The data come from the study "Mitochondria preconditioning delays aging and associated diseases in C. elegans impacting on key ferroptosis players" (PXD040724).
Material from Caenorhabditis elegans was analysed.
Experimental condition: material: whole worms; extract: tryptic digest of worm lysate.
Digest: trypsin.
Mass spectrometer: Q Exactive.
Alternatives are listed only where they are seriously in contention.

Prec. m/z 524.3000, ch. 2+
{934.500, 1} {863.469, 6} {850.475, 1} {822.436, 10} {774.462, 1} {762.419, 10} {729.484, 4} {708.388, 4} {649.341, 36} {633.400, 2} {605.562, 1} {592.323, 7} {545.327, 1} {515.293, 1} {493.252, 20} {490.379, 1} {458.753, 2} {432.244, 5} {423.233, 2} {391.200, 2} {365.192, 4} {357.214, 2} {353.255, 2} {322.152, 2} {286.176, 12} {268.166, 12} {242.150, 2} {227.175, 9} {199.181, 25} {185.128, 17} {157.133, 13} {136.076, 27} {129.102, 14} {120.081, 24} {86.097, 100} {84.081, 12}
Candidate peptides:
* LATLGVGGFGR, 0.99
PTMs: none
Formula: C47H78N14O13
Explained intensity: 68%
Bond coverage: 6 of 10
Source protein: cGMP-dependent protein kinase egl-4 (egl-4, O76360)
Residues: 472-482
Precursor neutral mass: 1046.585 Da
Order not fixed by the main ion series: G7-R11
Matched peaks:
{934.500, 1}[y10+] {863.469, 6}[y9+] {850.475, 1}[?] {822.436, 10}[?] {774.462, 1}[?] {762.419, 10}[y8+] {729.484, 4}[?] {708.388, 4}[?] {649.341, 36}[y7+] {633.400, 2}[?] {605.562, 1}[?] {592.323, 7}[y6+] {545.327, 1}[?] {515.293, 1}[precursor-H2O++] {493.252, 20}[y5+] {490.379, 1}[?] {458.753, 2}[y10-H2O++] {432.244, 5}[y9++] {423.233, 2}[y9-H2O++] {391.200, 2}[?] {365.192, 4}[?] {357.214, 2}[?] {353.255, 2}[?] {322.152, 2}[?] {286.176, 12}[b3+] {268.166, 12}[b3-H2O+] {242.150, 2}[?] {227.175, 9}[?] {199.181, 25}[?] {185.128, 17}[b2+] {157.133, 13}[a2+] {136.076, 27}[?] {129.102, 14}[?] {120.081, 24}[F immonium] {86.097, 100}[L/I immonium] {84.081, 12}[?]